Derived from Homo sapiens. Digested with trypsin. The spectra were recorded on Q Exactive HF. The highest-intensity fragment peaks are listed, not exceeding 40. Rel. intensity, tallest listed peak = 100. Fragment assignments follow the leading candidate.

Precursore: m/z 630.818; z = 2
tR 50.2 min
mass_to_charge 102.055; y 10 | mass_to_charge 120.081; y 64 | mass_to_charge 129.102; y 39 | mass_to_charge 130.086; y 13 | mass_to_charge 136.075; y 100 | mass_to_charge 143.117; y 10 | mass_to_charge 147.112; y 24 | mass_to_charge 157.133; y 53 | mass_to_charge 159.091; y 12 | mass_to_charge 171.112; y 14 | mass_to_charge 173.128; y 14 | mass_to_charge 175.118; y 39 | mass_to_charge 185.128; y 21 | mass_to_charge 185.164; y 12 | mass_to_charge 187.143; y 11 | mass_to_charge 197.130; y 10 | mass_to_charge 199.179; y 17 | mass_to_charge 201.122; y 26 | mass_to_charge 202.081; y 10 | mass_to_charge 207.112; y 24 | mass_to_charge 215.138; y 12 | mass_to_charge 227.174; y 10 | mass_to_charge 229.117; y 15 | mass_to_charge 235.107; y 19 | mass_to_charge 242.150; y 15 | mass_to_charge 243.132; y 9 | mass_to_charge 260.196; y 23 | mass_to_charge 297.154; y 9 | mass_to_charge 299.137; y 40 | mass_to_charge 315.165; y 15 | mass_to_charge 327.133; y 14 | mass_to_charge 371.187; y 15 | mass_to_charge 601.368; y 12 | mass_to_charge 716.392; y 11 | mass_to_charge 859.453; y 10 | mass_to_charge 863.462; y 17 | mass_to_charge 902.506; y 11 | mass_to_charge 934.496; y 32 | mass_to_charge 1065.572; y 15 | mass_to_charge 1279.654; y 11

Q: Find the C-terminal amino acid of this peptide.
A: R = arginine.

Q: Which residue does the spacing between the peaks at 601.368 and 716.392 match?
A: The difference is 115.024, which corresponds to aspartate (D), residue mass 115.027.

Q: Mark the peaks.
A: 120.081: immonium F, 136.075: immonium Y, 175.118: y1, 299.137: a2, 327.133: b2, 601.368: y5, 716.392: y6, 863.462: y7, 934.496: y8

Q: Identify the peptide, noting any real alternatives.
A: YYAFDLIAQ(+0.98)R
Confidence in the match: fairly high

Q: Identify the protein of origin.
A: Neutrophil collagenase (MMP8, P22894), residues 442 to 451.

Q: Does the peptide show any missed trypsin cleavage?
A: Count: 0.